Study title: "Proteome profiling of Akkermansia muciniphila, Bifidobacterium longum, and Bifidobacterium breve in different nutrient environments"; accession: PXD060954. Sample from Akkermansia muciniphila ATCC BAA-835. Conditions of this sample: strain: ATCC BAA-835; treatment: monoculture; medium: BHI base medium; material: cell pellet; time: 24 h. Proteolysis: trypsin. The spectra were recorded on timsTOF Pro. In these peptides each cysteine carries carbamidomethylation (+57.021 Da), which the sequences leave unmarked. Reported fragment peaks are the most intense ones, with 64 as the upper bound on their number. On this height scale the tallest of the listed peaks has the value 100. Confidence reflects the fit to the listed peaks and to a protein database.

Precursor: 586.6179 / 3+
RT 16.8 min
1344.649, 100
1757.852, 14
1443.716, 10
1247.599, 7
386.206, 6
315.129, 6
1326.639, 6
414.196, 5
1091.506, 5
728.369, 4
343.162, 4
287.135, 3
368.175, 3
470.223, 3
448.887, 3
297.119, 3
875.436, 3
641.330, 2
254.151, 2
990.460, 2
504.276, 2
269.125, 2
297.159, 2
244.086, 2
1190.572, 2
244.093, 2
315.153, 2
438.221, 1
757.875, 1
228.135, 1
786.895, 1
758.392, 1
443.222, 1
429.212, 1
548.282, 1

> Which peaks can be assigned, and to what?
  504.276 y(4)
  641.330 y(5)
  728.369 y(6)
  875.436 y(7)
  438.221 y(7)++
  990.460 y(8)
  1091.506 y(9)
  1190.572 y(10)
  1247.599 y(11)
  1344.649 y(12)
  1443.716 y(13)
  757.875 y(14)++
  244.093 b(3)
  315.129 b(4)
  414.196 b(5)
  386.206 y(3)-NH3
  429.212 y(7)-H2O++
  1326.639 y(12)-H2O
  297.119 b(4)-H2O
  287.135 a(4)
  228.135 GAV internal
  254.151 VPG internal
  343.162 N(deam)GAV internal
  470.223 PGVTD internal

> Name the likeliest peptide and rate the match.
AN(deam)GAVPGVTDFSHTLDR [strong, 90%]

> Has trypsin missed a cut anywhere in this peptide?
There are none.